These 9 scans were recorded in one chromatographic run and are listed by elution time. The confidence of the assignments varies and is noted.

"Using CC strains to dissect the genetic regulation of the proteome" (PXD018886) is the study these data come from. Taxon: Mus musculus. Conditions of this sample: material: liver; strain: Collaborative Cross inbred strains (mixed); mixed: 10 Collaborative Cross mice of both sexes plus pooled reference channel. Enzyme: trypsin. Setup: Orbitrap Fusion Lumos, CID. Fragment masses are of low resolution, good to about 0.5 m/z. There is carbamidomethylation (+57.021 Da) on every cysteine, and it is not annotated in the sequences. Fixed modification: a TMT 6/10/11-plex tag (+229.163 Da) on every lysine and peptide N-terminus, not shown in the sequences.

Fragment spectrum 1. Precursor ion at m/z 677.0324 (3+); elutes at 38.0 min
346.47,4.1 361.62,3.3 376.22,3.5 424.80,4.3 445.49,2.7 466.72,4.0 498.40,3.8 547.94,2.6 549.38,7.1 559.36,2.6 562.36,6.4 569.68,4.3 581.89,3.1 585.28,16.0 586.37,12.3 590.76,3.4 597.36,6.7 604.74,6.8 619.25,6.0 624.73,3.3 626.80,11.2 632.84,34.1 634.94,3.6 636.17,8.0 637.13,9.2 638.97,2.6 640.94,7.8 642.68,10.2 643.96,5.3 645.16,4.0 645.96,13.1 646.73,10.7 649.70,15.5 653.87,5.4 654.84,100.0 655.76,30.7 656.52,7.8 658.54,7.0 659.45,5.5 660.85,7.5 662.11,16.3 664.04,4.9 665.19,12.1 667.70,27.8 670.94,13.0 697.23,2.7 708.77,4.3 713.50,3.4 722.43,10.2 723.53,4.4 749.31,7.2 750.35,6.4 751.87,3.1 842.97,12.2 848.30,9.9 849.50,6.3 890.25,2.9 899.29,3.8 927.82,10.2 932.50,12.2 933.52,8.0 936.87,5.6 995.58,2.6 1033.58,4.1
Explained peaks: 466.72 is y8(2+); 585.28 is y5; 590.76 is y10(2+); 619.25 is b3-NH3; 636.17 is b3; 670.94 is precursor-H2O(3+); 722.43 is y6 or b10(2+); 749.31 is b4; 848.30 is b5; 927.82 is b14(2+); 932.50 is y8; 933.52 is y8 isotope; 995.58 is b6; 1033.58 is y9
Peptide call: YQDLVM[Oxidation]TPIHPALER at M+1, probability 0.90

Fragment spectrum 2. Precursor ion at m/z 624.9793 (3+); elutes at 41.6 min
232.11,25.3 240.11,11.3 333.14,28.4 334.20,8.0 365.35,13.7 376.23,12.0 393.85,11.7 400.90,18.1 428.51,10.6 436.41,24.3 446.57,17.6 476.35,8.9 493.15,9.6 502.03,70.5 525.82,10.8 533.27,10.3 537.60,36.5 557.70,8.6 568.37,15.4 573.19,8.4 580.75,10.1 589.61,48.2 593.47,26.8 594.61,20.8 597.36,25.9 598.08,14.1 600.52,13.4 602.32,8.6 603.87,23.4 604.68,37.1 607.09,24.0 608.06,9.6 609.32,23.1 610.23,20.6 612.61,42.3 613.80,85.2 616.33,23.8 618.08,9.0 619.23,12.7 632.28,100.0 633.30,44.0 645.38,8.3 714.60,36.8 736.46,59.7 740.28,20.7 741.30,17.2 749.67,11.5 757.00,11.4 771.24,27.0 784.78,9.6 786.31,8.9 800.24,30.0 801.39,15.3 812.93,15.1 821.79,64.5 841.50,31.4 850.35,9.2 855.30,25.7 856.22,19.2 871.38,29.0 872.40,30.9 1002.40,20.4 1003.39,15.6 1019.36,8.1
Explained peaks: 232.11 is y2; 333.14 is y3; 436.41 is b7(2+); 502.03 is y8(2+); 533.27 is b3; 537.60 is y9(2+); 573.19 is y10(2+); 609.32 is y5; 619.23 is precursor-H2O(3+); 632.28 is b4; 633.30 is b4 isotope; 714.60 is b11(2+); 740.28 is y6; 821.79 is b13(2+); 850.35 is b14(2+); 855.30 is y7; 871.38 is b7; 1002.40 is y8; 1003.39 is y8 isotope
Peptide call: M[Oxidation]VGVPAAFDMM[Dioxidation]LTGR, probability 0.85 or M[Oxidation]VGVPAAFDM[Dioxidation]MLTGR, probability 0.05
These differ only in where the modification sits.

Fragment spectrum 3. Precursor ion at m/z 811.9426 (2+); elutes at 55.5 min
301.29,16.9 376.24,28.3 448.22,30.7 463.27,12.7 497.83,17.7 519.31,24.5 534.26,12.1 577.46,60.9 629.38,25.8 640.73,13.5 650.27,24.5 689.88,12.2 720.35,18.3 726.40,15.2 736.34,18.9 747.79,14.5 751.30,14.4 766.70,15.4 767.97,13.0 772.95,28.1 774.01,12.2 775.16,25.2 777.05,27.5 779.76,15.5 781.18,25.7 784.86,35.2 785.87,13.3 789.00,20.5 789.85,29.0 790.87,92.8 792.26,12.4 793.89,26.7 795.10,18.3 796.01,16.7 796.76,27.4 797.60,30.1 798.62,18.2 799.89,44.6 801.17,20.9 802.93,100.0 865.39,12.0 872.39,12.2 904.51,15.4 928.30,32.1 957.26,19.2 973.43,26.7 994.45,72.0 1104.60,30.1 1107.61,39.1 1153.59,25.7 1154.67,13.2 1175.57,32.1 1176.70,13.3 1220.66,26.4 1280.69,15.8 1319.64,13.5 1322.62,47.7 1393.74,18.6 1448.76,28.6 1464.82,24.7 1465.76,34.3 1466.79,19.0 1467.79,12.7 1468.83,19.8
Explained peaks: 301.29 is b1; 448.22 is b2; 519.31 is b3; 629.38 is y5; 650.27 is b4; 751.30 is b5; 802.93 is precursor-H2O(2+); 865.39 is b6; 872.39 is y7; 973.43 is y8; 994.45 is b7; 1104.60 is y9; 1107.61 is b8; 1175.57 is y10; 1176.70 is y10 isotope; 1220.66 is b9; 1319.64 is b10; 1322.62 is y11; 1448.76 is b11
Peptide call: AFAMTNQ[Deamidated]ILVER, probability 0.98

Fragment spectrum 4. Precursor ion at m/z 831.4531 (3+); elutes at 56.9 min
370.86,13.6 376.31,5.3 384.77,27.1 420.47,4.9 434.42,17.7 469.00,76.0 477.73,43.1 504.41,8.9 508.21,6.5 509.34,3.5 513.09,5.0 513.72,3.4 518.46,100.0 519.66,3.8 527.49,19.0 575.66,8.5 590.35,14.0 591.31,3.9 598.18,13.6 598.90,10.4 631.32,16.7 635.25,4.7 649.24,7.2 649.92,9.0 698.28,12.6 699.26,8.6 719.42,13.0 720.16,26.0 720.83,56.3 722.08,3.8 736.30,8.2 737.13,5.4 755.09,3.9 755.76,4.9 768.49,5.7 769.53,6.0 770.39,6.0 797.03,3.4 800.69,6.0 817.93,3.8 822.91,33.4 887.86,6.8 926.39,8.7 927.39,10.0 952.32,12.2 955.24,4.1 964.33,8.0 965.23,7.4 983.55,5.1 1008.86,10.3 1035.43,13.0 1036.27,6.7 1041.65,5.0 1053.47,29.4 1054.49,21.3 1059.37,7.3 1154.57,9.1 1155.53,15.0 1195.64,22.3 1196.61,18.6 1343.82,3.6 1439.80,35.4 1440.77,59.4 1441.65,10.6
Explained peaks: 376.31 is y1; 384.77 is b6(2+); 434.42 is b7(2+); 477.73 is b8(2+); 518.46 is b9-H2O(2+); 527.49 is b9(2+); 575.66 is b10(2+); 590.35 is y3; 591.31 is y3 isotope; 631.32 is b5; 649.24 is b11(2+); 698.28 is b12(2+); 719.42 is y4; 720.83 is y10(2+); 768.49 is b6; 797.03 is b14-H2O(2+); 952.32 is b16(2+); 983.55 is y6; 1008.86 is b17(2+); 1053.47 is b9; 1054.49 is b9 isotope; 1195.64 is y8; 1196.61 is y8 isotope; 1439.80 is y10
Peptide call: VTGSGHVSVPFPDTYEITK, probability 0.99

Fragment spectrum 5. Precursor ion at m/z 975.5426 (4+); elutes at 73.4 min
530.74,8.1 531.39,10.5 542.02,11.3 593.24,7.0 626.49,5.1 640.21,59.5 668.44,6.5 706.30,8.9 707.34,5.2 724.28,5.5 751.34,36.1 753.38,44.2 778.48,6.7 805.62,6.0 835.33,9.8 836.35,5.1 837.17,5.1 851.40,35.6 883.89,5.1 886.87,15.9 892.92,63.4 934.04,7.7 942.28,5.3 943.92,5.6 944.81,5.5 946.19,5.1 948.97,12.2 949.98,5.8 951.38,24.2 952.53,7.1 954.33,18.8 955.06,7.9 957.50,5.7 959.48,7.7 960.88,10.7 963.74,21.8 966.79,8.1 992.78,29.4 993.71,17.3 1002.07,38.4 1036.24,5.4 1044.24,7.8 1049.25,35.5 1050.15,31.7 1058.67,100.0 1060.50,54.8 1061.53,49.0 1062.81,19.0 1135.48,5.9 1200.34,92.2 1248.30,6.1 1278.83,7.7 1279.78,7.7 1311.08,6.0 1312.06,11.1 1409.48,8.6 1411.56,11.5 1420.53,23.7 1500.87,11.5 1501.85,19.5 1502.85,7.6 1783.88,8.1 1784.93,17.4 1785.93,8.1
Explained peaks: -
Peptide call: none found

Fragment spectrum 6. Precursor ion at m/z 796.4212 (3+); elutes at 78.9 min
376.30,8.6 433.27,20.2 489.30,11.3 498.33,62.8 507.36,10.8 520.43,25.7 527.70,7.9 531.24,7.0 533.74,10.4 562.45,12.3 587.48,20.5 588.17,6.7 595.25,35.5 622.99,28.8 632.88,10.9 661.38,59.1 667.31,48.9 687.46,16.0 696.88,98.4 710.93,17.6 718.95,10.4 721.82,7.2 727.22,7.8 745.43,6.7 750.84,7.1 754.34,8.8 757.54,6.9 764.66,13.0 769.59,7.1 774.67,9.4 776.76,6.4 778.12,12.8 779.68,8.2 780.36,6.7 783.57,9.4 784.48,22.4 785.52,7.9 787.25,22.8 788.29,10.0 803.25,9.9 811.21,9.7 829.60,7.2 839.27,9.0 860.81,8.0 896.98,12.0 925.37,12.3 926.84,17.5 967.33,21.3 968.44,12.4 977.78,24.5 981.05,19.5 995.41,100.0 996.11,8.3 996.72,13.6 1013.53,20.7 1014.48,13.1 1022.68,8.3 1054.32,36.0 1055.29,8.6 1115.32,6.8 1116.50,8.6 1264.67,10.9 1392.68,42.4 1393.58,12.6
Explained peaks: 376.30 is y1; 433.27 is y2; 498.33 is y8(2+); 527.70 is b7(2+); 533.74 is y9(2+); 562.45 is y10(2+); 595.25 is b3; 632.88 is b9(2+); 661.38 is b10(2+); 667.31 is y4; 696.88 is b11(2+); 710.93 is y13(2+); 745.43 is b12(2+); 754.34 is y5; 839.27 is b5; 860.81 is b15(2+); 896.98 is y16(2+); 925.37 is b16-H2O(2+); 967.33 is b6; 968.44 is b6 isotope; 995.41 is y8; 1054.32 is b7; 1055.29 is b7 isotope; 1264.67 is b9; 1392.68 is b11; 1393.58 is b11 isotope
Peptide call: MAYPFQSPLGAPSGSFSGK, probability 0.99

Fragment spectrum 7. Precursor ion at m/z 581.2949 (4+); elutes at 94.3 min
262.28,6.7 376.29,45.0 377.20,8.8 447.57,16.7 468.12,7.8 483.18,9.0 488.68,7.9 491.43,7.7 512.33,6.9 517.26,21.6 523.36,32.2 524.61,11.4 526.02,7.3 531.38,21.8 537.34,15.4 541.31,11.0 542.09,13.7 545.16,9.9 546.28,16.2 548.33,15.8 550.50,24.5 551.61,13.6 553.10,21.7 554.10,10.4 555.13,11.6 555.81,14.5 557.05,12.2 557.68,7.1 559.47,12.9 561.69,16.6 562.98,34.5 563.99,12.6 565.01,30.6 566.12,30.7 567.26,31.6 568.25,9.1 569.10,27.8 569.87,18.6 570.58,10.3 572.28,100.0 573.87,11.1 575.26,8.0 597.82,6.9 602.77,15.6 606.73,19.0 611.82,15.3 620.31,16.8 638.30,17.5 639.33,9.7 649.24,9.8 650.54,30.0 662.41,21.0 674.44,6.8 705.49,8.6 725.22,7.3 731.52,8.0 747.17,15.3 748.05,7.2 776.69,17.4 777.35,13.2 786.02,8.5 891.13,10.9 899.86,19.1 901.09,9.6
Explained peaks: 262.28 is y2(2+); 376.29 is y1; 377.20 is y1 isotope; 523.36 is y2; 550.50 is y7(2+); 597.82 is y8-H2O(2+); 611.82 is b8(2+); 638.30 is y3; 639.33 is y3 isotope; 650.54 is y9(2+); 662.41 is b9(2+); 786.02 is b11(2+); 899.86 is b13(2+)
Peptide call: CVEEFQSLTSCLDFK at M+1, probability 0.99

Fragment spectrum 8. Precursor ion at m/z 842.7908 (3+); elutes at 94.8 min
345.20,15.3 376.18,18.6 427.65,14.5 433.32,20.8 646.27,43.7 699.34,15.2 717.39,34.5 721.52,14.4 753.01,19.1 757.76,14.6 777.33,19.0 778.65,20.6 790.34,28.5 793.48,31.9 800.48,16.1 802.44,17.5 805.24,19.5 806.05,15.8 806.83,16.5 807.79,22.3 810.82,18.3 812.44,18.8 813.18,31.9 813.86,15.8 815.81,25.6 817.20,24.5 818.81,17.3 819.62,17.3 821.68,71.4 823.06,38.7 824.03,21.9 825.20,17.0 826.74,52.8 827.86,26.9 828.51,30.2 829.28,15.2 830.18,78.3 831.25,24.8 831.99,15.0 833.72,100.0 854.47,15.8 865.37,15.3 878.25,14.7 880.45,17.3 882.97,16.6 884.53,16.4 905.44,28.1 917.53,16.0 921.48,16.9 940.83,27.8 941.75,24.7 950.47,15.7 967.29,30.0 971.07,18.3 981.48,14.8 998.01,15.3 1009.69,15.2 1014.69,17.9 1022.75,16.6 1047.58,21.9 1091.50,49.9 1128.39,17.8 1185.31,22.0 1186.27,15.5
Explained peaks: 345.20 is b1; 376.18 is y1; 433.32 is y2; 646.27 is y5; 699.34 is y6-H2O; 717.39 is y6; 753.01 is y13(2+); 793.48 is b4; 823.06 is y15-H2O(2+); 831.99 is y15(2+); 854.47 is y7; 905.44 is b14(2+); 950.47 is y8-NH3; 998.01 is b17(2+); 1047.58 is b18(2+); 1091.50 is y19(2+)
Peptide call: N[Deamidated]YWVATGFGYGIIHAGGVGK, probability 0.98

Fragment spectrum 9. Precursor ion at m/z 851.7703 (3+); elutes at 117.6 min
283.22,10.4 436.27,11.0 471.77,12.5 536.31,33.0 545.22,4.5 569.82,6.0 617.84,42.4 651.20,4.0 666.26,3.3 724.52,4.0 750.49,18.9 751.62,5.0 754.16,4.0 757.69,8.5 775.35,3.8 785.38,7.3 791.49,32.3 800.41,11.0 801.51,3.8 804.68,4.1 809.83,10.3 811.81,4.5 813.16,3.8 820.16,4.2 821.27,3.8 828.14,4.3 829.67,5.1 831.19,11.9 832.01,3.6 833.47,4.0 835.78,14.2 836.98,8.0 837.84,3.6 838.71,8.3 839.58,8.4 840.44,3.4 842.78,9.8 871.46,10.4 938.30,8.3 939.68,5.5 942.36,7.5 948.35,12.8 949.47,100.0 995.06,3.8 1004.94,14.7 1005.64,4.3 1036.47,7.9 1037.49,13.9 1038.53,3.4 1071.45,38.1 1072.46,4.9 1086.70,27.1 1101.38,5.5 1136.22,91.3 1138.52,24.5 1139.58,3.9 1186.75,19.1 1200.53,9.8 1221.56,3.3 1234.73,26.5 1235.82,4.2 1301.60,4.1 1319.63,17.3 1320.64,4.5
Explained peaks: 283.22 is y2; 436.27 is b6(2+); 471.77 is b7(2+); 536.31 is b8(2+); 545.22 is y4; 617.84 is b9(2+); 666.26 is b10(2+); 750.49 is b12-H2O(2+); 800.41 is b5; 801.51 is b5 isotope; 809.83 is b13(2+); 871.46 is b6; 942.36 is b7; 948.35 is b15(2+); 1004.94 is b16(2+); 1036.47 is y8; 1071.45 is b8; 1072.46 is b8 isotope; 1086.70 is b17(2+); 1136.22 is b18(2+); 1186.75 is b19(2+); 1234.73 is b9; 1235.82 is b9 isotope; 1301.60 is y11-H2O; 1319.63 is y11; 1320.64 is y11 isotope
Peptide call: QIDTLAAEYPSVTNYLYVTY, probability 0.90